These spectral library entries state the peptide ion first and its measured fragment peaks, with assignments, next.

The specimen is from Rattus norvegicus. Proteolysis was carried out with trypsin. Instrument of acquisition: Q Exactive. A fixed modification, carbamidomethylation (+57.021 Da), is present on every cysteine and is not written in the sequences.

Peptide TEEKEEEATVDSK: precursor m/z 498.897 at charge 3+
129.102|1000 [y1-H2O]
234.146|593 [y2]
390.214|547
175.118|529
554.305|523
226.118|411
147.113|405 [y1]
661.282|390
441.220|386
203.101|381 [a2]
779.422|372
240.135|273
902.377|270
122.071|261
130.086|244 [y1-NH3]
682.362|219
171.076|215
189.086|214
349.171|196 [y3]
546.262|194
549.290|193 [y5]
231.096|184 [b2]
304.164|182
847.364|177
136.075|168
308.148|165
620.330|154 [y6]
489.738|141
448.241|138 [y4]
140.070|136
451.173|130
199.070|123
210.079|111
198.122|109
489.245|105
P(correct): 99%

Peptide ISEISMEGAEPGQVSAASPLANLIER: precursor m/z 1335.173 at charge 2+
1622.887|1000 [y16]
1241.685|318 [y12]
925.548|242 [y8]
1012.593|199 [y9]
330.164|173 [b3]
312.153|169 [b3-H2O]
1881.017|165
1083.611|139 [y10]
1752.891|137
175.118|136 [y1]
138.055|135
1880.021|131
1340.767|130 [y13]
304.158|118 [y2]
1751.931|112 [y17]
283.141|111 [internal PGQ]
1341.742|105
644.370|101 [y5]
1013.568|97
399.185|95
1154.644|80 [y11]
530.223|80
168.066|79
715.407|71 [y6]
2009.023|71 [y20]
787.326|66
805.339|66
677.282|65
201.122|64 [b2]
530.327|63 [y4]
1822.956|63 [y18]
1084.598|60
183.112|58 [b2-H2O]
204.085|57
217.083|38 [internal SE]
382.208|36 [internal PGQV]
P(correct): 99%

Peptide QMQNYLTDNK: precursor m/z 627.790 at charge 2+
937.500|1000
217.083|699
470.269|562
369.221|559
129.102|504 [y1-H2O]
840.465|486
654.385|459
167.082|424
261.156|419 [y2]
583.356|367
477.233|334 [y4]
469.255|315
355.158|311
175.118|269
284.125|264
783.443|230
184.108|223
189.086|218
590.315|211 [y5]
136.075|183 [Imm-Y]
147.113|182 [y1]
155.081|181
1046.452|165
376.183|156 [y3]
171.076|152
371.137|144 [b3-NH3]
226.118|141
318.129|141
209.104|141
352.199|139
242.095|134 [b2-H2O]
867.427|133 [y7]
243.078|126 [b2-NH3]
648.249|124 [b5-NH3]
232.109|122 [a2]
1117.510|115
647.261|112 [b5-H2O]
244.127|111 [y2-NH3]
260.106|109 [b2]
618.789|96 [precursor-H2O 2+]
P(correct): 99%

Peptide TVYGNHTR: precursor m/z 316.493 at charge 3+
136.075|1000 [Imm-Y]
173.128|919 [a2]
584.293|548 [y5]
129.102|508
175.118|472 [y1]
393.222|233
276.169|181 [y2]
413.224|155 [y3]
585.282|149
128.106|128
147.113|126
527.271|120 [y4]
265.646|110
130.086|108
567.257|98 [y5-NH3]
120.080|86
155.117|83
158.092|81 [y1-NH3]
174.133|80 [a2 isotope]
272.171|78
221.089|77
201.122|74 [b2]
239.115|73 [internal HT]
235.145|70
374.178|68 [y6 2+]
292.650|68 [y5 2+]
284.134|65 [y5-NH3 2+]
747.354|55 [y6]
167.092|53
299.011|53
195.089|48
246.156|46
322.189|45
166.060|40
P(correct): 99%

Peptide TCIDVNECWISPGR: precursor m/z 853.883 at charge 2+
262.084|1000 [b2]
416.223|926 [y4]
329.193|657 [y3]
1118.516|618 [y9]
1332.606|506 [y11]
1445.662|331 [y12]
875.410|297 [y7]
490.192|282 [b4]
1217.592|246 [y10]
175.119|203 [y1]
1004.477|202 [y8]
1446.698|201
715.390|190 [y6]
529.311|186 [y5]
234.092|185 [a2]
227.048|179
1034.524|178
284.163|164
1218.562|142
389.150|130 [internal CID]
246.127|123
129.103|101
375.169|90 [b3]
417.232|89
147.113|83
133.043|76 [Imm-C(cam)]
120.080|74
312.165|73 [y3-NH3]
1070.513|67
404.119|62
P(correct): 99%